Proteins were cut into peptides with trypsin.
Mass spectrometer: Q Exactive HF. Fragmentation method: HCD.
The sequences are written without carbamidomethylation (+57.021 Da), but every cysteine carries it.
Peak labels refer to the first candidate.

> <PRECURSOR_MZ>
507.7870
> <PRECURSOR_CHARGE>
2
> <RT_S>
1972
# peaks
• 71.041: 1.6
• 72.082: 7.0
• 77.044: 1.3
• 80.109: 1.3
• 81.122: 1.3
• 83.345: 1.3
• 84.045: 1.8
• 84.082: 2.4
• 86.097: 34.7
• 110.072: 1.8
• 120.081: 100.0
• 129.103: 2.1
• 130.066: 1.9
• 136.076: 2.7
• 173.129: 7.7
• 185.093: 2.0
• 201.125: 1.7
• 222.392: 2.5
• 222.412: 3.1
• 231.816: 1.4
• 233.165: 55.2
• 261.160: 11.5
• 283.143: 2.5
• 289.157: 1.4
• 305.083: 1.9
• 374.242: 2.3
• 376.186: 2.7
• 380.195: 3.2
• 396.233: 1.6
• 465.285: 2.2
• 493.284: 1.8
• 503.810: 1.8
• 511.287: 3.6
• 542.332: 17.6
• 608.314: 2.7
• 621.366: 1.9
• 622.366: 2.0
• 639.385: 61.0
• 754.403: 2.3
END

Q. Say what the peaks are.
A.
374.242  y3
542.332  y5
639.385  y6
754.403  y7
261.160  b2
376.186  b3
129.103  y1-18
622.366  y6-17
233.165  a2
380.195  int(PPAN)
84.082  Imm-K-17
86.097  Imm-L/I
120.081  Imm-F

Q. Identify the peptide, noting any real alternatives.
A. FLDPPANLK, almost certain

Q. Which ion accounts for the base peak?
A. Ion: Imm-F. m/z: 120.081. Corresponds to the immonium ion of phenylalanine.

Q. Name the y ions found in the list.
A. y3, y5, y6 and y7.